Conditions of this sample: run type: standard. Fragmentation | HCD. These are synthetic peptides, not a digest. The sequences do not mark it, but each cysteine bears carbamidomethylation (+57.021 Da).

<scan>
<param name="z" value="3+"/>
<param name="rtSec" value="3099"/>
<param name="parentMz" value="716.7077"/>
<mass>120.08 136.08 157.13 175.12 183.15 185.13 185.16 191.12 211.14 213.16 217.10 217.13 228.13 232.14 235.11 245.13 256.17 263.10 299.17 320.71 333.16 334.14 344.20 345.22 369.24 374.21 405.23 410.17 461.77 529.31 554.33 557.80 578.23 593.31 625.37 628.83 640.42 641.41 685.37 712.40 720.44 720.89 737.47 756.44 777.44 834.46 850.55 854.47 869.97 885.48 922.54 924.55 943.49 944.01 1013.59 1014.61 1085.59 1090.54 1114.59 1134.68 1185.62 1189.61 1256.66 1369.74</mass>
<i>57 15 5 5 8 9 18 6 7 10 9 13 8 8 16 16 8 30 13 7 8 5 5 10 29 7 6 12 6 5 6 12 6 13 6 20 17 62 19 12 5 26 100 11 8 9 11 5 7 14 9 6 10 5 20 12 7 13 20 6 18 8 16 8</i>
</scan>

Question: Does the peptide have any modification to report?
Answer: No, none.

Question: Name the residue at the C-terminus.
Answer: R, that is, arginine.

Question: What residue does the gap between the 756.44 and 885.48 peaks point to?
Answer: Here the gap is 129.04, a match for glutamate (E) with its residue mass of 129.04.

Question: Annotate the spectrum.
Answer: 175.12 is y(1) | 232.14 is y(2) | 345.22 is y(3) | 641.41 is y(6) | 756.44 is y(7) | 885.48 is y(8) | 1114.59 is y(10) | 557.80 is y(10)^2+ | 1185.62 is y(11) | 593.31 is y(11)^2+ | 1256.66 is y(12) | 628.83 is y(12)^2+ | 1369.74 is y(13) | 685.37 is y(13)^2+ | 720.89 is y(14)^2+ | 777.44 is y(15)^2+ | 834.46 is y(16)^2+ | 869.97 is y(17)^2+ | 263.10 is b(2) | 410.17 is b(3) | 578.23 is b(5)-NH3 | 235.11 is a(2) | 157.13 is int(LA-CO) | 185.13 is int(LA) | 228.13 is int(NL) | 256.17 is int(ALA) | 299.17 is int(ANL) | 333.16 is int(FAN) | 334.14 is int(DFA) | 120.08 is Imm-F

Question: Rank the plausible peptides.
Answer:
1. FDFANLALAATQEDPAKLGR - 0.99

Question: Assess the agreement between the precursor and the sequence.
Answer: Compared with the calculated m/z (716.7076), the error amounts to +0.1 ppm.

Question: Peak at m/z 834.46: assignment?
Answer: Ion: y(16)^2+. m/z: 834.46. Corresponds to the last 16 residues (NLALAATQEDPAKLGR), charge 2+.